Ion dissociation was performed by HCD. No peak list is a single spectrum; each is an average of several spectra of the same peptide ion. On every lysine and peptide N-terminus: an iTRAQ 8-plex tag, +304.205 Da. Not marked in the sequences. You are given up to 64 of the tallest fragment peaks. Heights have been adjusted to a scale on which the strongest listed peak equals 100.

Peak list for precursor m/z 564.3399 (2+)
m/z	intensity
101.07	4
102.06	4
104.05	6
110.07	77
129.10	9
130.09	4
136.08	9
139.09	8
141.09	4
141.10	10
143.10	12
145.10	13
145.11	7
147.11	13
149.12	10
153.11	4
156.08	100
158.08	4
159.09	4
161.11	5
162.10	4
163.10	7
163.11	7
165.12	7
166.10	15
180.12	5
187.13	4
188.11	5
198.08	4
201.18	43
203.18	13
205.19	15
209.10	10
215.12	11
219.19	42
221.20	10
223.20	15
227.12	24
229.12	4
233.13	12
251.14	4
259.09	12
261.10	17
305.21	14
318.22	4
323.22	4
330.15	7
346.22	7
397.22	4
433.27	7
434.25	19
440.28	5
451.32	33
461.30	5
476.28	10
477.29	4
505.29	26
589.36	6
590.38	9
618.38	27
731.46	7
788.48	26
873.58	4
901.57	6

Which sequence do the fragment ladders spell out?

Precursor m/z 564.3399, charge 2+, neutral mass 1126.665 Da.

From a start of water plus a proton (19.018), the y ions read from the C-terminal end:
y1 156.08: +137.06 = H
y2 227.12: +71.04 = A
y4 397.22: +170.10 = a gap, perhaps A + V, or G + L/I
The gap from the last y ion to the whole peptide (MH+) is 730.45, which corresponds to a stretch that the mass alone does not identify

The b ions, taken from the N-terminus, build up from a proton (1.007):
b1 434.25: +433.24 = E with the terminal +304.21
b2 505.29: +71.04 = A
b3 618.38: +113.09 = L/I
b4 731.46: +113.08 = L/I
b5 788.48: +57.02 = G
b6 901.57: +113.09 = L/I
From the last b ion to the whole peptide (MH+, less water): 208.09 = a gap, perhaps A + H

Peptide: EALIGLAH | calculated mass: 1126.665 Da. Telling L from I takes more than these masses.

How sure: 0.99
Annotated peaks:
mz,ion
156.08,y1
227.12,y2
397.22,y4
434.25,b1
505.29,b2
618.38,b3
731.46,b4
788.48,b5
901.57,b6
209.10,y2-H2O
477.29,a2
590.38,a3
873.58,a6
102.06,imm. E
110.07,imm. H
305.21,whole tag